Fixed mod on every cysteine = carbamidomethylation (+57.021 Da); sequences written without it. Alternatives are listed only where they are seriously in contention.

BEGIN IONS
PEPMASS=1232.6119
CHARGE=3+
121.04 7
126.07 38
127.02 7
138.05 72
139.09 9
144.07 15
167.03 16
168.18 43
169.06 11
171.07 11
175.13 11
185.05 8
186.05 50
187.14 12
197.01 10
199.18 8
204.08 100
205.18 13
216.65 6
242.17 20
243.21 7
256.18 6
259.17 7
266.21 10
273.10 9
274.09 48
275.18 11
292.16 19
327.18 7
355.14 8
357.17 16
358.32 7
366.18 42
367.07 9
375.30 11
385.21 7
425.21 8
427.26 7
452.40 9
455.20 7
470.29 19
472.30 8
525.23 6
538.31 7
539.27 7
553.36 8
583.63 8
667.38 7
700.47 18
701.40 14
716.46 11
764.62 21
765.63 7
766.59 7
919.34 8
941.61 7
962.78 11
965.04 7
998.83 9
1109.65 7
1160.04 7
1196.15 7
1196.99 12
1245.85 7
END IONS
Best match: unknown
Neutral mass: 3694.814 Da

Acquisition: The sample material stems from Homo sapiens. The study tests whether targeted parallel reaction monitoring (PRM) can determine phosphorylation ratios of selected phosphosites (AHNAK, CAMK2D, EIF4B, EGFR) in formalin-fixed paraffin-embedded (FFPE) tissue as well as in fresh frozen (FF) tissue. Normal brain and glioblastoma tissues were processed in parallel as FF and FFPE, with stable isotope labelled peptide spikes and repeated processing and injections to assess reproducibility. Sample details: material: fresh frozen brain tissue; clinical group: normal brain. The data come from Orbitrap Fusion Lumos. MS2 resolution: low (0.5 m/z tolerance).